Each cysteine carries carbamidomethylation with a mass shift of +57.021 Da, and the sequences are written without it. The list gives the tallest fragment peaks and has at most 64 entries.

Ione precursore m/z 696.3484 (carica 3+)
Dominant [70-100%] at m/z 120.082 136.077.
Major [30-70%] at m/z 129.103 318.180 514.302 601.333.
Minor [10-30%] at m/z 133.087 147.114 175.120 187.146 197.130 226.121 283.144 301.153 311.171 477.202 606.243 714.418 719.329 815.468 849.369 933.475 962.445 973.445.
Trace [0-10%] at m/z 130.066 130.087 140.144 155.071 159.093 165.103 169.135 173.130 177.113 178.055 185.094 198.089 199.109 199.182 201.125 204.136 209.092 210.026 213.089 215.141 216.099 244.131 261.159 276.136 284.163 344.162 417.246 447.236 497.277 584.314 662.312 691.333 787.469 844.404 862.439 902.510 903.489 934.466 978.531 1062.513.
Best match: DKPTYDEIFYTLSPVNGK, 0.99
Mods: none; Precursor error: -1.2 ppm; Share of listed intensity explained: 72%; Bonds covered: 12 of 17; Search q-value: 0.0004; Protein match: EH domain-containing protein 1 (EHD1, Q9H4M9); Location: 444-461; Organism: Homo sapiens; Measured neutral mass: 2086.023 Da; Residues the ladder does not order: D1-K2, P3-E7
Peak labels: [(147.114, "y1"), (204.136, "y2"), (318.180, "y3"), (417.246, "y4"), (514.302, "y5"), (601.333, "y6"), (714.418, "y7"), (815.468, "y8"), (978.531, "y9"), (244.131, "b2"), (849.369, "b7"), (962.445, "b8"), (129.103, "y1-H2O"), (130.087, "y1-NH3"), (301.153, "y3-NH3"), (497.277, "y5-NH3"), (226.121, "b2-H2O"), (169.135, "PV-CO internal"), (173.130, "LS-CO internal"), (185.094, "SP internal"), (187.146, "TL-CO internal"), (197.130, "PV internal"), (199.109, "PT internal"), (201.125, "LS internal"), (215.141, "TL internal"), (284.163, "SPV internal"), (311.171, "PVN internal"), (477.202, "PTYD internal"), (606.243, "PTYDE internal"), (719.329, "PTYDEI internal"), (120.082, "imm F"), (136.077, "imm Y")]

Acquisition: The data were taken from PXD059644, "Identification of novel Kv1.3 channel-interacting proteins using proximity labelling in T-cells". The origin of the sample is Homo sapiens. Cells labelled with 200 µM biotin for 1 h, lysed in 8 M urea; streptavidin affinity purification or bulk lysate; trypsin/LysC digestion, HLB desalting; Evosep LC (30 samples/day), Q Exactive Plus, label-free DDA. Experimental condition: strain: Jurkat clone E6-1; material: cells; medium: RPMI-1640 with 10% FBS. Digest: trypsin. Fragments with a clear isotope pattern were recalculated as singly charged ions.